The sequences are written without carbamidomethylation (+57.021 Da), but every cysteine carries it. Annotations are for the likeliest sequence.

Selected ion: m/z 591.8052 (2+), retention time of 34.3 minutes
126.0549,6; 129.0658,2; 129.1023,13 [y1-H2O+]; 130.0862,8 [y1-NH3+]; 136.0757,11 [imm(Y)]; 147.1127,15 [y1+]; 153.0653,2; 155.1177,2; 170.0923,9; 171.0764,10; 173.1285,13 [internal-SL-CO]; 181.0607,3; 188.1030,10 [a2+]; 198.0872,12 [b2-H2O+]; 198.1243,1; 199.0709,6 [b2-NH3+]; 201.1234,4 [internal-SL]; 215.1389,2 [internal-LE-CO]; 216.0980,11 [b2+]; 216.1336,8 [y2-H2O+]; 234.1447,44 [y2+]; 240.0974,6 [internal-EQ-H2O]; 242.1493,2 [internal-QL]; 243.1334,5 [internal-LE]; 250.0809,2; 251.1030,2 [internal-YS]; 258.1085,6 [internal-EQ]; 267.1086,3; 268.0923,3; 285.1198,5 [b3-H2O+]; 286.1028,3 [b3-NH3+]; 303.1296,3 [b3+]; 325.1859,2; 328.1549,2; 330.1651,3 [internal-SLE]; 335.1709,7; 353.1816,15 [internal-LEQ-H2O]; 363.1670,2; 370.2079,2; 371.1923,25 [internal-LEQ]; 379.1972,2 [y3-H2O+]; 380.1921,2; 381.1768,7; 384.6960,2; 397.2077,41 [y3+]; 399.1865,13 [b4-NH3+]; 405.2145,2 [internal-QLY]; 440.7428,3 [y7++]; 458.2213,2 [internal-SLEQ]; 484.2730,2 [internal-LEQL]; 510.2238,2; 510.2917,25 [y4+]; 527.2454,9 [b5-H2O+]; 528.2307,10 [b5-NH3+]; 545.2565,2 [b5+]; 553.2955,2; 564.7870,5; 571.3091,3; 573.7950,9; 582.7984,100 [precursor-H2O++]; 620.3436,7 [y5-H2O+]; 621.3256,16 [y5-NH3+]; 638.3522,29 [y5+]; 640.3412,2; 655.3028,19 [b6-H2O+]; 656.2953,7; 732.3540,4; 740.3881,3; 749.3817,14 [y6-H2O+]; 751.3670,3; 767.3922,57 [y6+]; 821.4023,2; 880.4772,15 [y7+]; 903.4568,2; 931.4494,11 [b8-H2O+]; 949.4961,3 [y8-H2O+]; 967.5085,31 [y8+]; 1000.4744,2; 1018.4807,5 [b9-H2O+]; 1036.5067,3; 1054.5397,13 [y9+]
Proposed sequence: QSSLEQLYSK
ID confidence: 0.99
Next best: none found
Modifications: none
Formula: C51H83N13O19
Monoisotopic mass: 1181.5928 Da
Error: +2.6 ppm
Matched intensity: 85%
Backbone bonds with an ion: 9 of 9
Protein: DNA polymerase subunit gamma-2 (POLG2, Q9UHN1)
Organism: Homo sapiens
Neutral mass: 1181.596 Da

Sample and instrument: Species of origin: Homo sapiens. The peptide ions were fragmented by HCD.